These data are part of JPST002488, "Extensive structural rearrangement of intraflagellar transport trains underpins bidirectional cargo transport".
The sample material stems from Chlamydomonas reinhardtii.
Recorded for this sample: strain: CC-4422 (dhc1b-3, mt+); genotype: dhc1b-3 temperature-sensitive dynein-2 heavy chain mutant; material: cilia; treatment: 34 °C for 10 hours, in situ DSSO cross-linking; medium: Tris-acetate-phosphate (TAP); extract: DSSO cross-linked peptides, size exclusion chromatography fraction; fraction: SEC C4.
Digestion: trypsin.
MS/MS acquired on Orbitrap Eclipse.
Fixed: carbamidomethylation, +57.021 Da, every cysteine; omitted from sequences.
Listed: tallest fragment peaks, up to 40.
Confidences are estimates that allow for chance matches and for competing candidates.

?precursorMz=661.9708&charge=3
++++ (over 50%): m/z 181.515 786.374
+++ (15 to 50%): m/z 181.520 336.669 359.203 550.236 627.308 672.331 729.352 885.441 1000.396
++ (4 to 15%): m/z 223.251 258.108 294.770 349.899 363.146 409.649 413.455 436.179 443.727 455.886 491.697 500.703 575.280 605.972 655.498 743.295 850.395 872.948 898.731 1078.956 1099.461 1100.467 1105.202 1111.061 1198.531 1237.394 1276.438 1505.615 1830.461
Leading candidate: EAGGGQDGAQEVVGGPSEPSR, probability 90%
Molecular formula: C79H126N26O34
Monoisotopic mass: 1982.8930 Da
Bond coverage: 9 of 20
Source protein: RING-type E3 ubiquitin transferase (CHLRE_03g178550v5, A8IDM5)
Location: 16-36
Organism: Chlamydomonas reinhardtii
Neutral mass: 1982.891 Da
Residues whose order the peaks leave open: E1-G3, G4-A9, Q10-E11, S17-E18, P19-R21
Peak annotations: 258.108 (b3), 336.669 (y6^2), 359.203 (y3), 575.280 (y5), 672.331 (y6), 729.352 (y7), 743.295 (b9), 786.374 (y8), 885.441 (y9), 1000.396 (b11), 1099.461 (b12), 1100.467 (b12 13C), 1198.531 (b13)